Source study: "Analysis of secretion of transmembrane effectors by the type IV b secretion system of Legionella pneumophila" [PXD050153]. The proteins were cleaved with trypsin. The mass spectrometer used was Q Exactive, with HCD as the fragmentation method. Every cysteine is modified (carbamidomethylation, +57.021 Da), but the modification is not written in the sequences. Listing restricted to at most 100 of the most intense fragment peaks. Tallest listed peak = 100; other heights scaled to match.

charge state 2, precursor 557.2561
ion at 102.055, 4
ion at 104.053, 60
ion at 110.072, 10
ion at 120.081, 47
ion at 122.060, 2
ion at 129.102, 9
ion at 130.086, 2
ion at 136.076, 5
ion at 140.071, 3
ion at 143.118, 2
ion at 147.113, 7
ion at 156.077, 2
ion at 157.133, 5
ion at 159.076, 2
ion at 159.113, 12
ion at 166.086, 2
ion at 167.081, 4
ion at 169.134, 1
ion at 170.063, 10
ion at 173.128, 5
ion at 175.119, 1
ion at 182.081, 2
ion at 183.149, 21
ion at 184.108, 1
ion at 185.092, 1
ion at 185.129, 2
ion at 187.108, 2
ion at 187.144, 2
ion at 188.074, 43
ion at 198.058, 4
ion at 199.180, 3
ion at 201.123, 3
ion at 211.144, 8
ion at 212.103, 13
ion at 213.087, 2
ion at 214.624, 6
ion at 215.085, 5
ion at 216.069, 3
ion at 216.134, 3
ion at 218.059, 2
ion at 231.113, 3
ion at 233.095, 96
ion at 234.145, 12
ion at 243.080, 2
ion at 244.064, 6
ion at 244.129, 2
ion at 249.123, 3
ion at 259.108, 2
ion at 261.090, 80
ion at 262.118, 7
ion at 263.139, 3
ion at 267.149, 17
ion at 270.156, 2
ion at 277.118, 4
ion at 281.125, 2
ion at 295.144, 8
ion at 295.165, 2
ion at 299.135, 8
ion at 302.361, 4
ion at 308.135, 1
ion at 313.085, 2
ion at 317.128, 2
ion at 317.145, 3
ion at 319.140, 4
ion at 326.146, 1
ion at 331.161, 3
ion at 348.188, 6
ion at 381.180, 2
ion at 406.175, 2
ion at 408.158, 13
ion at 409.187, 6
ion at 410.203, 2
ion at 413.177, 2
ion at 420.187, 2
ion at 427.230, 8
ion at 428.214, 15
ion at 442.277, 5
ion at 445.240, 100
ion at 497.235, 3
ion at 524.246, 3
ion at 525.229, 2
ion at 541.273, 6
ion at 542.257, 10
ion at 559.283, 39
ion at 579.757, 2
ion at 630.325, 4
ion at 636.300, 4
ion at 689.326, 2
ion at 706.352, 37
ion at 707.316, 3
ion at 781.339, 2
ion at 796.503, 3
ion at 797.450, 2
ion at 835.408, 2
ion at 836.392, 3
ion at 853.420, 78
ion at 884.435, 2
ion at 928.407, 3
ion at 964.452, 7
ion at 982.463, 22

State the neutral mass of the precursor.
Take the m/z, subtract 1.00728, multiply what remains by 2, and you get 1112.498 Da.

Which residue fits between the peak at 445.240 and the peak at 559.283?
Subtraction gives 114.043, which matches the residue mass of asparagine (N) (114.043).

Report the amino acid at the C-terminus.
K, lysine.

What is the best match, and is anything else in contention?
MEFFNPNSK [99%]

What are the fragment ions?
147.113  y_1+
234.145  y_2+
348.188  y_3+
445.240  y_4+
559.283  y_5+
706.352  y_6+
853.420  y_7+
982.463  y_8+
261.090  b_2+
408.158  b_3+
129.102  y_1-H2O+
130.086  y_1-NH3+
216.134  y_2-H2O+
331.161  y_3-NH3+
427.230  y_4-H2O+
428.214  y_4-NH3+
541.273  y_5-H2O+
542.257  y_5-NH3+
689.326  y_6-NH3+
835.408  y_7-H2O+
836.392  y_7-NH3+
964.452  y_8-H2O+
243.080  b_2-H2O+
233.095  a_2+
184.108  int. NP-CO
212.103  int. NP
249.123  int. EF-CO
259.108  int. EF-H2O
262.118  int. FN
267.149  int. FF-CO
277.118  int. EF
281.125  int. PNS-H2O
295.144  int. FF
299.135  int. PNS
326.146  int. NPN
409.187  int. FFN
413.177  int. NPNS
102.055  imm. E
104.053  imm. M
120.081  imm. F

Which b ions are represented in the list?
b2 and b3.

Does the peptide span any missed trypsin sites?
No.

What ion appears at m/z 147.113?
Assignment for m/z 147.113: y_1+, i.e. the last residue (K), charge 1+.

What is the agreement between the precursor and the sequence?
The computed m/z is 557.2553; the error is therefore +1.4 ppm.